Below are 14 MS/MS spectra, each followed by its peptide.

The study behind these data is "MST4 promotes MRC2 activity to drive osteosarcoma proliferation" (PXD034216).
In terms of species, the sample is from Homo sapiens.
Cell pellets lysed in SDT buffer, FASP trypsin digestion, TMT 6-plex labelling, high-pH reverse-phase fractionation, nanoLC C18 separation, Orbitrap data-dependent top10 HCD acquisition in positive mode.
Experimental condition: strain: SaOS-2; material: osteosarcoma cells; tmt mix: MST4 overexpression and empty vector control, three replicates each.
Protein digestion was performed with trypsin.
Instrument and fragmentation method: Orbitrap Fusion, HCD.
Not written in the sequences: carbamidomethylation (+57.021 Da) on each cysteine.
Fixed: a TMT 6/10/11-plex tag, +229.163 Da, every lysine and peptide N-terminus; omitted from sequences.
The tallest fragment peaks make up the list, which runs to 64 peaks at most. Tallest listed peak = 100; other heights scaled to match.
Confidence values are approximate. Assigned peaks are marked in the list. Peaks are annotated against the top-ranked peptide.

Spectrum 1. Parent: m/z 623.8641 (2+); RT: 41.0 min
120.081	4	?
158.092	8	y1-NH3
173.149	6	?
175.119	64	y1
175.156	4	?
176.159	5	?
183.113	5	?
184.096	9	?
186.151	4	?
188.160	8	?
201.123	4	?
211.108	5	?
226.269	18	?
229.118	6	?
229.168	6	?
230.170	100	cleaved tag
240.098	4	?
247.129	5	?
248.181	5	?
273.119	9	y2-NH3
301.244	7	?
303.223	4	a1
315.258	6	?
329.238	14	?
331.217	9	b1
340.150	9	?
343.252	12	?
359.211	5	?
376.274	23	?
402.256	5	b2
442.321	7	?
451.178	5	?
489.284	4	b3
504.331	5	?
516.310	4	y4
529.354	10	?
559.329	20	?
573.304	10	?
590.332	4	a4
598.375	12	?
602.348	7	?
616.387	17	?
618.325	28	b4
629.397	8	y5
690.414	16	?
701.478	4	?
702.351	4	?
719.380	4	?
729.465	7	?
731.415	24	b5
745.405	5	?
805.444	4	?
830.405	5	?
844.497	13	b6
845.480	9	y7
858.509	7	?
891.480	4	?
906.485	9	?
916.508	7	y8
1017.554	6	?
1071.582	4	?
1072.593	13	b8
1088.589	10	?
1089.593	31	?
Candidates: {"TASELLLDR": "99%"}
Species: Homo sapiens

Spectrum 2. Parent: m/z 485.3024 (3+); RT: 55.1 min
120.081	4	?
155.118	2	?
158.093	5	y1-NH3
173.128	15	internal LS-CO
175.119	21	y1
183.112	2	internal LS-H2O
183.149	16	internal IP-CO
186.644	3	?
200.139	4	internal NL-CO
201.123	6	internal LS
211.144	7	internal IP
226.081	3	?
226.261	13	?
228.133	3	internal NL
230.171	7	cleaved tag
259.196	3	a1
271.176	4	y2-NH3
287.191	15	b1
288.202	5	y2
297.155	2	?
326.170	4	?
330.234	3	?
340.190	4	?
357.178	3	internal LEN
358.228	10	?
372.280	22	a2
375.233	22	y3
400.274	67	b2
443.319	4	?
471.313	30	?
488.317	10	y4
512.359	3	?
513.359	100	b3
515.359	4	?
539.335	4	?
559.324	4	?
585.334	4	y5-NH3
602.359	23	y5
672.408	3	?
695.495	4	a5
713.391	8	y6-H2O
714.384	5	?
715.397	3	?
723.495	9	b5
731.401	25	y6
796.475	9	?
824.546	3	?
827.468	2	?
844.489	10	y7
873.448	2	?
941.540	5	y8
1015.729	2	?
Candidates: {"GIIPLENLSIR": "99%"}

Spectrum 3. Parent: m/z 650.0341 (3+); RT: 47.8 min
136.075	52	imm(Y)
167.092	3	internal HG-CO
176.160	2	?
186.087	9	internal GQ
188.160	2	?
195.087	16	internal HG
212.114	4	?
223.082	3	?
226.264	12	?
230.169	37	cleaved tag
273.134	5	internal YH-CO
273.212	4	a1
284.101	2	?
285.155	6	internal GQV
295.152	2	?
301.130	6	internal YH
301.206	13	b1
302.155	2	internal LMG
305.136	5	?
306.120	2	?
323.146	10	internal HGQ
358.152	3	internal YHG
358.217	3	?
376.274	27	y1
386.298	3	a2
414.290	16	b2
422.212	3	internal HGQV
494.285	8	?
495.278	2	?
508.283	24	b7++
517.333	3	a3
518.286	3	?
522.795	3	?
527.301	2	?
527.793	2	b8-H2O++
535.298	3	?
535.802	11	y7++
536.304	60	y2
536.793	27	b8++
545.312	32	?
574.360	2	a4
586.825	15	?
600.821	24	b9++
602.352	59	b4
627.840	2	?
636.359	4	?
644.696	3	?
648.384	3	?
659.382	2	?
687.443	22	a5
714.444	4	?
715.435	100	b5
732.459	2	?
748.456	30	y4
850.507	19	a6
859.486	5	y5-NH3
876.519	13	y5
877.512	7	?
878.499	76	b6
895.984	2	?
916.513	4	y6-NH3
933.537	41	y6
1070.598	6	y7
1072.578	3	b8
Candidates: {"ALMGLYHGQVLCK": "99%"}
Species: Homo sapiens

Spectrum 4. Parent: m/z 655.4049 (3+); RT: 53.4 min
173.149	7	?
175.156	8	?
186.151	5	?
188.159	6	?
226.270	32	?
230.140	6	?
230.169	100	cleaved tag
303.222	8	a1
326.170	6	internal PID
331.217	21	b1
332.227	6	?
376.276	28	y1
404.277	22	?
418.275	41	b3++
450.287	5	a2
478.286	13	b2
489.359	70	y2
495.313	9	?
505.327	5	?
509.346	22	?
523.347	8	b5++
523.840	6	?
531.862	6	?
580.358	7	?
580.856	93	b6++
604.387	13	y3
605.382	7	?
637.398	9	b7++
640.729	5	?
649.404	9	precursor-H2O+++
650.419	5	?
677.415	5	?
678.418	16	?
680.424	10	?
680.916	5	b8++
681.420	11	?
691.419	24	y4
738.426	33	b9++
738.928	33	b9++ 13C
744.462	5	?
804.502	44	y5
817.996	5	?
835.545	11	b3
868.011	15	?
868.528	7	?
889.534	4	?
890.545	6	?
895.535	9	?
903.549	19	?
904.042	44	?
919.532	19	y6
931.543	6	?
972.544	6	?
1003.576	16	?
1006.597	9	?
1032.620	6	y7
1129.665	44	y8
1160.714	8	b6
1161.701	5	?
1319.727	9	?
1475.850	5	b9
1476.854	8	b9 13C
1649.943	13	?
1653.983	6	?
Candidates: {"TFKPIDLSDLK": "99%"}
Species: Homo sapiens

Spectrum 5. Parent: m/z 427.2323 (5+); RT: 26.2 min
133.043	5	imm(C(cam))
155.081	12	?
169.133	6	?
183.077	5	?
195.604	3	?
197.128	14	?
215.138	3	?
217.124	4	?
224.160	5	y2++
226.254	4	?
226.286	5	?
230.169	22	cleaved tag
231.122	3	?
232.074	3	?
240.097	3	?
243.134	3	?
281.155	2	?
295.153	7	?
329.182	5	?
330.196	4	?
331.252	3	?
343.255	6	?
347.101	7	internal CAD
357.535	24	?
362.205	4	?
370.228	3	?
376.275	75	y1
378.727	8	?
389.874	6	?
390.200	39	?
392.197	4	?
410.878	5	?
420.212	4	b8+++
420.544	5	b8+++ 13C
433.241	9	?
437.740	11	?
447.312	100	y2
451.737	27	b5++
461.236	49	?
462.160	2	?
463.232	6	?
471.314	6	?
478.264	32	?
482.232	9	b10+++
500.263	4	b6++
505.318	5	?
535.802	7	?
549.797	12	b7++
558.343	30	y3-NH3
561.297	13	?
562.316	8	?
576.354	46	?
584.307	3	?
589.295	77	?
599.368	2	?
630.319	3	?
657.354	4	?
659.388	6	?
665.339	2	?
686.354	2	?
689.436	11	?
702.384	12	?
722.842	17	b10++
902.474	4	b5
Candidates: {"RYESHPVCADLQAK": "99%"}
Species: Homo sapiens

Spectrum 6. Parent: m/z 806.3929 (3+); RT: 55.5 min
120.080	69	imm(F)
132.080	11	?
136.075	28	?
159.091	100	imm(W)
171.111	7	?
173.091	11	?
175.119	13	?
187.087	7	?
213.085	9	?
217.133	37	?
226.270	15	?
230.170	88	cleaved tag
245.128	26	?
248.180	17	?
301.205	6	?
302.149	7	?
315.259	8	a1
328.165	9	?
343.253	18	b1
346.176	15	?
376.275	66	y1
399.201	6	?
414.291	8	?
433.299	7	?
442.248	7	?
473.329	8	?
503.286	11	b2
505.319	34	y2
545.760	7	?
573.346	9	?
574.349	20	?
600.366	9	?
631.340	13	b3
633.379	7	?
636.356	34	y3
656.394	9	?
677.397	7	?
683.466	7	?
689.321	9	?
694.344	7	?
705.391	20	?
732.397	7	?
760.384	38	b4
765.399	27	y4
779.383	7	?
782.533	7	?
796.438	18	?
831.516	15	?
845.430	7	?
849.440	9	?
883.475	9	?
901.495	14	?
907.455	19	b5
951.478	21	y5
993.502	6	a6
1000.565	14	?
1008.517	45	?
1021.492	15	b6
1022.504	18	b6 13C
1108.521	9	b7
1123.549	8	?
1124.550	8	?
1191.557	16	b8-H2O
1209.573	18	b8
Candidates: {"ICQEFNSTWAWEMEK": "99%"}
Species: Homo sapiens

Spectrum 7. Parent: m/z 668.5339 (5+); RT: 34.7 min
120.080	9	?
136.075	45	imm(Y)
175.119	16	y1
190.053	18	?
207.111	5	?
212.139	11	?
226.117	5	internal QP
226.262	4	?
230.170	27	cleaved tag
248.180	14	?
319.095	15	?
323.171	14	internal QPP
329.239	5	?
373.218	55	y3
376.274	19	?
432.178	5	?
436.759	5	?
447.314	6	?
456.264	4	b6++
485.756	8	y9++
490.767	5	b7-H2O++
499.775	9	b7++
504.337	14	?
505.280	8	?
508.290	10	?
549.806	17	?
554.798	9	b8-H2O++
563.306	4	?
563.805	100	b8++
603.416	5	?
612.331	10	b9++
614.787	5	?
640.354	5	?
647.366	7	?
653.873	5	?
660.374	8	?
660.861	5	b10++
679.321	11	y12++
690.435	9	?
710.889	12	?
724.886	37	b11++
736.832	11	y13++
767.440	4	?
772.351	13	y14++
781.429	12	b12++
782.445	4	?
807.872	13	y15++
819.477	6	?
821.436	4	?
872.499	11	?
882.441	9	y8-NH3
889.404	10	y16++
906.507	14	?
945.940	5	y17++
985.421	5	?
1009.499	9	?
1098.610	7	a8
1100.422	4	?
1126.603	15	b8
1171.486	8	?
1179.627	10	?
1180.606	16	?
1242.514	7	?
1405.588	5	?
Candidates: {"IRGPEESQPPQLYAADEEEAPGTRDPTR": "99%"}
Species: Homo sapiens

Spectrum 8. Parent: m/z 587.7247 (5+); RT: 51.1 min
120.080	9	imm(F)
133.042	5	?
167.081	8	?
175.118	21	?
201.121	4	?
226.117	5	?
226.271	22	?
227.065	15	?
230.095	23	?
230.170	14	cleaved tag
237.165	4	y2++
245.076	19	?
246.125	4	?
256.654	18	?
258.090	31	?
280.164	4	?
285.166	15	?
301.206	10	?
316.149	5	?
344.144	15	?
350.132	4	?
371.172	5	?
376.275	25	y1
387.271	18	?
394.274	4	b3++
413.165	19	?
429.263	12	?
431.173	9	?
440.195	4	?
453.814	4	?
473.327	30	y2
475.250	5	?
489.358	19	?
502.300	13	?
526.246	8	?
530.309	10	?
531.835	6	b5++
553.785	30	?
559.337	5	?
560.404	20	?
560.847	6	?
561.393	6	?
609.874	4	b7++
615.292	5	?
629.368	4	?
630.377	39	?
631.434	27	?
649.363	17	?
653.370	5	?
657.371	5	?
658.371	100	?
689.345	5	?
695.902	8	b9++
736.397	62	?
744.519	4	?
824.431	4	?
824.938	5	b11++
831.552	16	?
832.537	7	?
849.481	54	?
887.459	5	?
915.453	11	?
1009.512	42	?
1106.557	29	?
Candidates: {"KVTFQGVGDEEDEDEIIVPK": "90%"}
Species: Homo sapiens

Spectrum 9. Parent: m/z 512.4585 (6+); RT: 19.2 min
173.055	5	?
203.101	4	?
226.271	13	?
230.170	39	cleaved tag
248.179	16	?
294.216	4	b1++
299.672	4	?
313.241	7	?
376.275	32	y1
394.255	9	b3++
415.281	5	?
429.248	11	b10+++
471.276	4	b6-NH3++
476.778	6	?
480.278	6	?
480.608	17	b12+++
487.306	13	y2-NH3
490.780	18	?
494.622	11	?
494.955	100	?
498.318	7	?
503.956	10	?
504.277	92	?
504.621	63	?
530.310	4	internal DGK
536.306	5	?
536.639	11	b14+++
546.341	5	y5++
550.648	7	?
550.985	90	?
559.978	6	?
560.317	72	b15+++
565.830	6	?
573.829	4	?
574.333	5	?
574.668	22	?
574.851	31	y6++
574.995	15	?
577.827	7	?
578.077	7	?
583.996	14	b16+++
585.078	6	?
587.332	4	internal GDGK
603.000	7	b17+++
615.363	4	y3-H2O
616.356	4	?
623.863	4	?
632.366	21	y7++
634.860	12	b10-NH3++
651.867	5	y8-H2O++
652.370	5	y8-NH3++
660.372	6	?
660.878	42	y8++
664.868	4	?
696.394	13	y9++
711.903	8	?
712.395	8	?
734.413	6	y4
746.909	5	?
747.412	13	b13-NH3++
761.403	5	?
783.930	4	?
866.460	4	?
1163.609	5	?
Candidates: {"KAEGGGGGGRPGAPAAGDGKTEQK": "99%"}
Species: Homo sapiens

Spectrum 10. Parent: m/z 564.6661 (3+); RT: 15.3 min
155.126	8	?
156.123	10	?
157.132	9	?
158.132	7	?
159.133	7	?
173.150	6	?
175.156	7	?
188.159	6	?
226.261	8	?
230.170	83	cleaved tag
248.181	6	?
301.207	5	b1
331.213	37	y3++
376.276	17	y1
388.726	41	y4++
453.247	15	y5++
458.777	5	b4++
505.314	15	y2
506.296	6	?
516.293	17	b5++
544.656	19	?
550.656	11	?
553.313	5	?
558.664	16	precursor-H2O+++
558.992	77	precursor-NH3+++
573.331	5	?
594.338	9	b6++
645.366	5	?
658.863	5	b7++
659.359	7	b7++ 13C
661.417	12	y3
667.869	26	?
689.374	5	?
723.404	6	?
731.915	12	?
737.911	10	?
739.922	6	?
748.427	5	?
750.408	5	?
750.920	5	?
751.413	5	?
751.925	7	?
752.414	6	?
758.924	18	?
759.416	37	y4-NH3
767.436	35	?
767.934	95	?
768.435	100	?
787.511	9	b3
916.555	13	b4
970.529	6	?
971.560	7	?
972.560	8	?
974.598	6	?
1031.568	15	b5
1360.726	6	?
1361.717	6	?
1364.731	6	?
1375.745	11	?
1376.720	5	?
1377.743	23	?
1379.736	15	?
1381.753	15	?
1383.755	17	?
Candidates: {"AKEEDREK": "99%"}
Species: Homo sapiens

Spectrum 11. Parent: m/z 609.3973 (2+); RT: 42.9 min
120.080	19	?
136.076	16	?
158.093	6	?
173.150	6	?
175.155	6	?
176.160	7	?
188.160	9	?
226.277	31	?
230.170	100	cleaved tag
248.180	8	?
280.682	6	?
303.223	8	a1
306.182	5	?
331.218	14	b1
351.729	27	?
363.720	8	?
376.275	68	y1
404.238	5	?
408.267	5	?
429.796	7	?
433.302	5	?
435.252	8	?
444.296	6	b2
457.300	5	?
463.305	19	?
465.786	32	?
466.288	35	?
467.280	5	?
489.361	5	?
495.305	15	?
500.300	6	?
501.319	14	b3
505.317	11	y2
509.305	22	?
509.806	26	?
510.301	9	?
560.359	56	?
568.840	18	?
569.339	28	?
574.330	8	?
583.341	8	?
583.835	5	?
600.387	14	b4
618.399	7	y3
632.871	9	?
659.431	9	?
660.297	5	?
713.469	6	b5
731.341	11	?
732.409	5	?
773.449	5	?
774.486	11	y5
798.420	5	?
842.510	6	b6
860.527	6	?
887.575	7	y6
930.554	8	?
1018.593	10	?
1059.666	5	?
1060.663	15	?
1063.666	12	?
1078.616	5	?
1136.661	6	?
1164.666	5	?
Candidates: {"TLGVLEK": "99%"}
Species: Homo sapiens

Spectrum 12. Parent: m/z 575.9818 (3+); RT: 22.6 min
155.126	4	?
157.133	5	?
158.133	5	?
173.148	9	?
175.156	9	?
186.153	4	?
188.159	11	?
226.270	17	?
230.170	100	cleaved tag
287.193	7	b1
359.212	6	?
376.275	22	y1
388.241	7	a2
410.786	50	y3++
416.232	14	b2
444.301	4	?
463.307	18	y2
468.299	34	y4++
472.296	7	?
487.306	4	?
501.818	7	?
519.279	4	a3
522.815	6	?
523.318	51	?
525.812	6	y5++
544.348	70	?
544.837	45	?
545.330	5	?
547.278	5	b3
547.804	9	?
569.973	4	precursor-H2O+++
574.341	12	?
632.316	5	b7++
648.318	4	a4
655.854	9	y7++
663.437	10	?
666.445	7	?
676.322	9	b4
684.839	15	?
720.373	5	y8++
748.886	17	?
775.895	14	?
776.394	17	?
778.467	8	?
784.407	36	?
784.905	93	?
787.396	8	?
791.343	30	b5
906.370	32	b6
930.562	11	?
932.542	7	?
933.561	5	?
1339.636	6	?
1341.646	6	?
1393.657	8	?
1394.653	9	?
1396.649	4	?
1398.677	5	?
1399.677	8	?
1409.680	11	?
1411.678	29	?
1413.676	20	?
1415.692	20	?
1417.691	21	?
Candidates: {"GEMEDDKSK": "99%"}
Species: Homo sapiens

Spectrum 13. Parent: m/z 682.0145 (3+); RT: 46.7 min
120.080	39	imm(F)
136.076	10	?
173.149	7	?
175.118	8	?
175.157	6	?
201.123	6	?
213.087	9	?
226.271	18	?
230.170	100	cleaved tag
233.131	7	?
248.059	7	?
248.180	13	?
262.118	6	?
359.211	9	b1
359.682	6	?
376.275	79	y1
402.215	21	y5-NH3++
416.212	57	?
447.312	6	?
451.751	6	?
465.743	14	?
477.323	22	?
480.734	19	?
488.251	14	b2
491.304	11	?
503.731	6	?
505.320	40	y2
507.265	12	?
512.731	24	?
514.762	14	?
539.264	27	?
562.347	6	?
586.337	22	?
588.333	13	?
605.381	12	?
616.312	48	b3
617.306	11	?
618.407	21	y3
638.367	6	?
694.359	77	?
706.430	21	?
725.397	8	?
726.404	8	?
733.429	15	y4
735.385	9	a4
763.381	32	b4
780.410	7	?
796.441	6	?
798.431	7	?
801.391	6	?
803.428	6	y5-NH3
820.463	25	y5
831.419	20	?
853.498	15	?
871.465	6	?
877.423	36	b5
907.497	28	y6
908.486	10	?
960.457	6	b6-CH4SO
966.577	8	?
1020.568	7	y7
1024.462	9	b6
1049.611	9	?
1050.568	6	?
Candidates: {"EEQFNM(ox)LSSDLEK": "99%"}
Species: Homo sapiens

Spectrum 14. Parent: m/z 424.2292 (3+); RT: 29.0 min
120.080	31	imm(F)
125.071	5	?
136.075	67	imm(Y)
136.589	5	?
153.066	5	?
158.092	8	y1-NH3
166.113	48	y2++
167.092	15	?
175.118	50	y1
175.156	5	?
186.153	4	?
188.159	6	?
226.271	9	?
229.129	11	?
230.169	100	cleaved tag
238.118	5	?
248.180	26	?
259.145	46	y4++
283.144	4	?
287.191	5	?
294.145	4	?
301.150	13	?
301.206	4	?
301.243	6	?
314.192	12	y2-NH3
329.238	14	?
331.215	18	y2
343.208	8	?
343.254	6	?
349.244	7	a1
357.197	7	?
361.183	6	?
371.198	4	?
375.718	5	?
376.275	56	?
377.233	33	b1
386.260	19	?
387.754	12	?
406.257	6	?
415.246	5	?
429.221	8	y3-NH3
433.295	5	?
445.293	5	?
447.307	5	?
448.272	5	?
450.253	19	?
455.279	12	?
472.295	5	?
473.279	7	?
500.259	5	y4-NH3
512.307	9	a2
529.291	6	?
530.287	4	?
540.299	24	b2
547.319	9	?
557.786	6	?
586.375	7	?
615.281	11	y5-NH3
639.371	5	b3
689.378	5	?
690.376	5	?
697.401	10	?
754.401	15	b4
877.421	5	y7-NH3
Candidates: {"FYVDADRR": "99%"}
Species: Homo sapiens